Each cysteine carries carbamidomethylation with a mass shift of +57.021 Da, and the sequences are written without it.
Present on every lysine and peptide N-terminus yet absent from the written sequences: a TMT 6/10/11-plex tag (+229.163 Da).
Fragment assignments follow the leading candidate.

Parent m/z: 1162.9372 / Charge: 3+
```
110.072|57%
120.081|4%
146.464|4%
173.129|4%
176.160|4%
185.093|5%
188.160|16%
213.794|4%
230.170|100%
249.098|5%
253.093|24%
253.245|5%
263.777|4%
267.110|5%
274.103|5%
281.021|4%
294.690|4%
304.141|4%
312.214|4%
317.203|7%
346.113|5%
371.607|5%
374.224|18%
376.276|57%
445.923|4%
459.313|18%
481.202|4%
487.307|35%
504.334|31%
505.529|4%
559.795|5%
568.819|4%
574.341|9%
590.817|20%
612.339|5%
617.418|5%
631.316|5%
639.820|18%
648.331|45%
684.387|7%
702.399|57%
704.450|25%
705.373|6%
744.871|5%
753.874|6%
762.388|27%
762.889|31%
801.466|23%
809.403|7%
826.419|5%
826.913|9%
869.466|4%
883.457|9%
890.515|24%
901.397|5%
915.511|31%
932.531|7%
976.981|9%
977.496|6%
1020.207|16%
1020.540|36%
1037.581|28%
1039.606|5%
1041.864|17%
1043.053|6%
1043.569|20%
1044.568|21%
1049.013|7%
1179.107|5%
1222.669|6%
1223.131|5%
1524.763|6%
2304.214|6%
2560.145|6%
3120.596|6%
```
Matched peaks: {"y1": 376.276, "y2": 504.334, "y3": 617.418, "y4": 704.450, "y6": 890.515, "y7": 1037.581, "y9": 1222.669, "b1": 317.203, "b2": 374.224, "b3": 487.307, "b4": 574.341, "b5": 702.399, "b6": 801.466, "b7": 915.511, "b8": 1043.569, "b9^2+": 590.817, "b10^2+": 648.331, "b12^2+": 762.388, "b13^2+": 826.419, "b5-H2O": 684.387, "b10-NH3^2+": 639.820, "b12-NH3^2+": 753.874, "a3": 459.313, "int HD": 253.093, "int SDA": 274.103, "int HDID": 481.202, "immonium H": 110.072, "immonium F": 120.081, "cleaved tag": 230.170, "b12^2+ isotope": 762.889, "b13^2+ isotope": 826.913, "b8 isotope": 1044.568}
Ranked matches:
  SGLSQVNQHDIDQLQSDAVNAFGESLQK [confident]
Modified residues: only the fixed ones
Formula: C143[13C]8H242N40[15N]2O52
Calculated mass: 3485.7792 Da
From protein: MKIAA0225 protein (Nup205, Q6ZQG1)
Residues: 2005-2032
Precursor neutral mass: 3485.790 Da
Order not fixed by the main ion series: I11-D12, L14-V19, N20-A21, G23-E24

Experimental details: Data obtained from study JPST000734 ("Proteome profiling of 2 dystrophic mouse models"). The sample material stems from Mus musculus. Digest: trypsin. The spectra come from Q Exactive, and fragmentation was by HCD.